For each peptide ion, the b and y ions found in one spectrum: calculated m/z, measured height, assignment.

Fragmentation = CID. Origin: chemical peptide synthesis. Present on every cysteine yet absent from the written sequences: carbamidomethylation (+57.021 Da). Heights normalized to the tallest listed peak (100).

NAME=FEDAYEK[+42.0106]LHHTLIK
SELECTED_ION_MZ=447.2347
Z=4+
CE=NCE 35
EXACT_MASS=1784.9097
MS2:
* peak 147.113 / 1.0 y(1)
* peak 187.144 / 6.0 y(3) 2+
* peak 237.668 / 1.0 y(4) 2+
* peak 250.154 / 4.0 y(6) 3+
* peak 260.197 / 2.0 y(2)
* peak 277.118 / 23.0 b(2)
* peak 306.197 / 3.0 y(5) 2+
* peak 344.550 / 7.0 y(8) 3+
* peak 373.281 / 1.0 y(3)
* peak 374.727 / 8.0 y(6) 2+
* peak 387.564 / 5.0 y(9) 3+
* peak 392.145 / 8.0 b(3)
* peak 431.269 / 21.0 y(7) 2+
* peak 438.203 / 19.0 b(10) 3+
* peak 441.919 / 1.0 y(10) 3+
* peak 463.182 / 18.0 b(4)
* peak 465.598 / 9.0 y(11) 3+
* peak 471.886 / 1.0 b(11) 3+
* peak 474.329 / 3.0 y(4)
* peak 503.940 / 100.0 y(12) 3+
* peak 516.322 / 26.0 y(8) 2+
* peak 546.954 / 2.0 y(13) 3+
* peak 547.275 / 9.0 b(13) 3+
* peak 580.843 / 32.0 y(9) 2+
* peak 611.388 / 3.0 y(5)
* peak 626.246 / 9.0 b(5)
* peak 656.801 / 1.0 b(10) 2+
* peak 662.375 / 42.0 y(10) 2+
* peak 697.893 / 4.0 y(11) 2+
* peak 748.446 / 1.0 y(6)
* peak 755.288 / 3.0 b(6)
* peak 763.867 / 1.0 b(12) 2+

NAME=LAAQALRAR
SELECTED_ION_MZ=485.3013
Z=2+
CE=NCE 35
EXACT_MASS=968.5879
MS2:
* peak 175.119 / 92.5 y(1)
* peak 185.128 / 66.0 b(2)
* peak 246.156 / 31.9 y(2)
* peak 256.166 / 27.7 b(3)
* peak 258.174 / 3.2 y(4) 2+
* peak 293.693 / 7.4 y(5) 2+
* peak 357.722 / 18.1 y(6) 2+
* peak 362.727 / 10.6 b(7) 2+
* peak 384.224 / 36.2 b(4)
* peak 393.241 / 100.0 y(7) 2+
* peak 398.245 / 4.3 b(8) 2+
* peak 402.257 / 18.1 y(3)
* peak 428.759 / 54.2 y(8) 2+
* peak 455.261 / 39.4 b(5)
* peak 515.341 / 20.2 y(4)
* peak 568.345 / 10.6 b(6)
* peak 586.378 / 29.8 y(5)
* peak 714.437 / 10.6 y(6)
* peak 724.446 / 36.2 b(7)
* peak 785.474 / 12.8 y(7)
* peak 795.484 / 60.6 b(8)
* peak 856.511 / 3.2 y(8)

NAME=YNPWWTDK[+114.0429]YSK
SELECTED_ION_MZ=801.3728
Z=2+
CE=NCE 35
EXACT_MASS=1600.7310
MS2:
* peak 278.114 / 3.0 b(2)
* peak 397.208 / 1.0 y(3)
* peak 428.214 / 1.0 y(6) 2+
* peak 561.246 / 1.0 b(4)
* peak 614.293 / 1.0 y(8) 2+
* peak 639.346 / 4.0 y(4)
* peak 662.820 / 100.0 y(9) 2+
* peak 719.841 / 5.0 y(10) 2+
* peak 728.320 / 2.0 b(10) 2+
* peak 747.325 / 6.0 b(5)
* peak 754.373 / 3.0 y(5)
* peak 855.421 / 10.0 y(6)
* peak 963.400 / 1.0 b(7)
* peak 1041.500 / 12.0 y(7)
* peak 1205.537 / 1.0 b(8)
* peak 1227.579 / 1.0 y(8)
* peak 1324.632 / 11.0 y(9)
* peak 1368.601 / 1.0 b(9)

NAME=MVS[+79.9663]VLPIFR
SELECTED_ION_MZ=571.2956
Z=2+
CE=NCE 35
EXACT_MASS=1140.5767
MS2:
* peak 175.119 / 1.0 y(1)
* peak 231.116 / 17.0 b(2)
* peak 322.187 / 6.0 y(2)
* peak 323.208 / 1.0 y(5) 2+
* peak 372.742 / 1.0 y(6) 2+
* peak 398.115 / 7.0 b(3)
* peak 435.271 / 7.0 y(3)
* peak 497.183 / 4.0 b(4)
* peak 505.775 / 13.0 y(8) 2+
* peak 532.324 / 100.0 y(4)
* peak 610.267 / 19.0 b(5)
* peak 645.408 / 45.0 y(5)
* peak 744.477 / 11.0 y(6)
* peak 911.475 / 40.0 y(7)
* peak 1010.543 / 2.0 y(8)

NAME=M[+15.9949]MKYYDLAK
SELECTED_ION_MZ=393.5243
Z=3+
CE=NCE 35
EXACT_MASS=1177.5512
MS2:
* peak 147.113 / 22.2 y(1)
* peak 218.150 / 22.2 y(2)
* peak 305.166 / 11.1 y(5) 2+
* peak 331.234 / 66.7 y(3)
* peak 367.156 / 22.2 b(5) 2+
* peak 386.697 / 66.7 y(6) 2+
* peak 424.669 / 33.3 b(6) 2+
* peak 446.261 / 100.0 y(4)
* peak 450.745 / 44.4 y(7) 2+
* peak 481.212 / 22.2 b(7) 2+
* peak 516.730 / 55.6 b(8) 2+
* peak 570.241 / 22.2 b(4)
* peak 609.324 / 11.1 y(5)